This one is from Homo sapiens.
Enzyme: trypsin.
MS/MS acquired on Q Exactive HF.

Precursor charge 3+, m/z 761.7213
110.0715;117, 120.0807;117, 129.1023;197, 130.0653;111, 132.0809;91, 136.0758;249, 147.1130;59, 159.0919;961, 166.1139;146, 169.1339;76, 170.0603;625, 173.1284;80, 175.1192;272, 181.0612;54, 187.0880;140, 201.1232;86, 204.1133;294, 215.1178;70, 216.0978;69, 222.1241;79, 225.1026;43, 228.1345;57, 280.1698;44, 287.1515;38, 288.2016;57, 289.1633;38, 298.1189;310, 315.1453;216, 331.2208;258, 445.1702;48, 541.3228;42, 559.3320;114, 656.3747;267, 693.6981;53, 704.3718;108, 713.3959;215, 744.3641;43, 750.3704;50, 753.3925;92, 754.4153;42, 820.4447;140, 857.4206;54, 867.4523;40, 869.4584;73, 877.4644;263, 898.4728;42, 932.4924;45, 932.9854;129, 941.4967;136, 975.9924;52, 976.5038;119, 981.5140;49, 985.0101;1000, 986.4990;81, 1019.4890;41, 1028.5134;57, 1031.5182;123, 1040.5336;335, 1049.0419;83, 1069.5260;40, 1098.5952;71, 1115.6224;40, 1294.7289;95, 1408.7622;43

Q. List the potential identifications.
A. WQSQNDVNPVSLQLDLDRR, probability 99%

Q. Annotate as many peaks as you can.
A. y1 +R 175.1192 | y2 +R 331.2208 | y2++ 166.1139 | y4 +LD 559.3320 | y4++ 280.1698 | y9 1115.6224 | y11++ +PV 656.3747 | y12++ +N 713.3959 | y14++ +DV 820.4447 | y15++ +N 877.4644 | y16++ +Q 941.4967 | y17++ +S 985.0101 | y18++ +Q 1049.0419 | b2 +WQ 315.1453 | y4-H2O 541.3228 | y7-NH3 898.4728 | y9-NH3 1098.5952 | y12-NH3 1408.7622 | y13-NH3++ 754.4153 | y16-H2O++ 932.4924 | y16-NH3++ 932.9854 | y17-NH3++ 976.5038 | y18-NH3++ 1040.5336 | b2-NH3 298.1189 | a2 287.1515 | internal SL-CO 173.1284 | internal SL 201.1232 | internal QS 216.0978 | internal SQND 445.1702 | imm. W 159.0919

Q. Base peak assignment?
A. The ion y17++ accounts for m/z 985.0101: the last 17 residues (SQNDVNPVSLQLDLDRR), charge 2+.

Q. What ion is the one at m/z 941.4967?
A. The identity of the m/z 941.4967 peak is y16++: the last 16 residues (QNDVNPVSLQLDLDRR), charge 2+.

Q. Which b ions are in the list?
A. b2.

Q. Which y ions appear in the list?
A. y1, y2, y4, y9, y11, y12, y14, y15, y16, y17 and y18.